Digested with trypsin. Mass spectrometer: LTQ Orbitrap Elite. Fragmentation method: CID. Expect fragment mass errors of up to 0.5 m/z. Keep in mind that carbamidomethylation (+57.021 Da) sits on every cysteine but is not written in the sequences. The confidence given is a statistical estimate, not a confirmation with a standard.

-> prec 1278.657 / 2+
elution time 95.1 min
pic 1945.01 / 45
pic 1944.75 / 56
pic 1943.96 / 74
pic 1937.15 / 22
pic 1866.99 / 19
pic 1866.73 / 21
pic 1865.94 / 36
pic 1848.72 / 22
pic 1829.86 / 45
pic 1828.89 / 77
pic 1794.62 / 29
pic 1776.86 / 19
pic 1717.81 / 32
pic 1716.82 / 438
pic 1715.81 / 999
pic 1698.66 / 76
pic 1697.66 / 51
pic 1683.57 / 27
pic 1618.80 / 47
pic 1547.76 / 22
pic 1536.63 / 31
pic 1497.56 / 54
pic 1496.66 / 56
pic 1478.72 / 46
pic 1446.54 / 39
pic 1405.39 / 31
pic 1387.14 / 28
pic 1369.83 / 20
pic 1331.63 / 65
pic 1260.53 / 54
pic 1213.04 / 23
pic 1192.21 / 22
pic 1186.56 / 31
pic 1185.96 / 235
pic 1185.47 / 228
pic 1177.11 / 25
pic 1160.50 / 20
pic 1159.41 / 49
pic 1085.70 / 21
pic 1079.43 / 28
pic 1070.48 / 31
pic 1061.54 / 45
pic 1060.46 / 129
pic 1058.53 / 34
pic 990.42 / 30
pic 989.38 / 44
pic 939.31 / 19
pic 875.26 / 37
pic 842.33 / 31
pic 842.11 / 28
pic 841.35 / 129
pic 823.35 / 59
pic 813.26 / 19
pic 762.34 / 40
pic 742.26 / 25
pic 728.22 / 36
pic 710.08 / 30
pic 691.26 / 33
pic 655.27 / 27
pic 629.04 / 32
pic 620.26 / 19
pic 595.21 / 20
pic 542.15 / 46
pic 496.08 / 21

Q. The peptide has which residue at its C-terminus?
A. K, lysine.

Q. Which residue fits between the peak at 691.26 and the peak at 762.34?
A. The step is 71.08; alanine (A) has residue mass 71.04 and matches it.

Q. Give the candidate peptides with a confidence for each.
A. VSPETLDVPATDTAVANLAATGDSLK
Confidence: 99%

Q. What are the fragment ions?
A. {"620.26": "y(6)", "691.26": "y(7)", "762.34": "y(8)", "875.26": "y(9)", "989.38": "y(10)", "1060.46": "y(11)", "1159.41": "y(12)", "1331.63": "y(14)", "1547.76": "y(16)", "1618.80": "y(17)", "1715.81": "y(18)", "1185.96": "y(24)^2+", "742.26": "b(7)", "841.35": "b(8)", "1496.66": "b(15)", "1865.94": "b(19)", "496.08": "b(5)-H2O", "823.35": "b(8)-H2O", "1478.72": "b(15)-H2O", "1776.86": "b(18)-H2O", "990.42": "y(10) M+1", "1061.54": "y(11) M+1", "1160.50": "y(12) M+1", "1497.56": "b(15) M+1", "1716.82": "y(18) M+1"}

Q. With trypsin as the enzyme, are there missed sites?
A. No.

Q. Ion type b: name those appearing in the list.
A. b7, b8, b15 and b19.

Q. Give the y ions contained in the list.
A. y6, y7, y8, y9, y10, y11, y12, y14, y16, y17, y18 and y24.

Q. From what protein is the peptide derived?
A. HAMP domain-containing protein (GR257_37520, A0A7K3VTF3, Rhizobium leguminosarum), residues 248 to 273.